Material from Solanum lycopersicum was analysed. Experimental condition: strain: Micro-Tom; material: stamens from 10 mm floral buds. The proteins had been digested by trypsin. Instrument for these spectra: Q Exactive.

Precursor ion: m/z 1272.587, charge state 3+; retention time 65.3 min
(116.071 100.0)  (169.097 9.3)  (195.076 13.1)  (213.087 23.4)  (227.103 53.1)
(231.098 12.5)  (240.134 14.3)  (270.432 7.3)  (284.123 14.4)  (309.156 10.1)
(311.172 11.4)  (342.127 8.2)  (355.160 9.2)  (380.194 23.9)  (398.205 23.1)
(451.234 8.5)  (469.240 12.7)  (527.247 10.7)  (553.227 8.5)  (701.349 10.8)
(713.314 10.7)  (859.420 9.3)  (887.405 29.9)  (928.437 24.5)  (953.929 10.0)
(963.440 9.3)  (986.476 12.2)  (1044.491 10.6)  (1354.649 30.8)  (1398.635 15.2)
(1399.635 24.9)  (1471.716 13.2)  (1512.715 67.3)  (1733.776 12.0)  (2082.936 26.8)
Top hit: SAPAAASEGESKPSELPADASEPSSASGLTGEVSSVETEP [60%] / something unlisted [40%]
Observed mass: 3814.739 Da
Assigned peaks: 116.071 [y1], 169.097 [internal-AP], 213.087 [internal-ET-H2O], 227.103 [y2-H2O], 231.098 [internal-ET], 240.134 [internal-APA], 284.123 [internal-PAD], 309.156 [b4-H2O], 311.172 [internal-APAA], 355.160 [internal-PADA], 380.194 [b5-H2O], 398.205 [b5], 451.234 [b6-H2O], 469.240 [b6], 527.247 [internal-PAAASE], 1399.635 [b15], 1512.715 [b16], 1733.776 [y18], 2082.936 [b22]